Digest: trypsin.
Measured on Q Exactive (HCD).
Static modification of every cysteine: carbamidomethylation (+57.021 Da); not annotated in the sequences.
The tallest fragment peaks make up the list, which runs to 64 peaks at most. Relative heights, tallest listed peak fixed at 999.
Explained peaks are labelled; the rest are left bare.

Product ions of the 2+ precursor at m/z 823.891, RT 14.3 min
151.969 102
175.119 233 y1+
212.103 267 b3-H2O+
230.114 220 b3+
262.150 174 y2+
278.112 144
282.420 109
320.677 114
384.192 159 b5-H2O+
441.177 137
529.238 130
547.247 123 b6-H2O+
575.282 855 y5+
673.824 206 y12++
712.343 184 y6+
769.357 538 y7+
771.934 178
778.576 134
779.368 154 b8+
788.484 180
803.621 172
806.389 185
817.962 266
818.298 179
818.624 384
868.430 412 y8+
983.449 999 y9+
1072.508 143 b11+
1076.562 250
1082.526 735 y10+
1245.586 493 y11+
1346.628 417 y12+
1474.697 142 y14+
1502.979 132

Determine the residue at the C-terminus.
R, that is, arginine.

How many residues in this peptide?
It contains 16 residues.

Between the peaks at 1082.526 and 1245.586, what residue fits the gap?
A residue mass of 163.063, that of tyrosine (Y), matches the observed gap of 163.060.

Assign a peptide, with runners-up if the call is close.
ATGATYVDVGHPSESR
Estimated confidence: 0.99

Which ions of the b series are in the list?
b3, b8 and b11.

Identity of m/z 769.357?
At m/z 769.357 the ion is y7+, which denotes the last 7 residues (GHPSESR), charge 1+.

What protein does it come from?
THO complex subunit 2 (LOC104212507, A0A1U7UVN6, Nicotiana sylvestris), residues 1388 to 1403 (not unique: other genes encoding it, 1).

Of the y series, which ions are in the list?
y1, y2, y5, y6, y7, y8, y9, y10, y11, y12 and y14.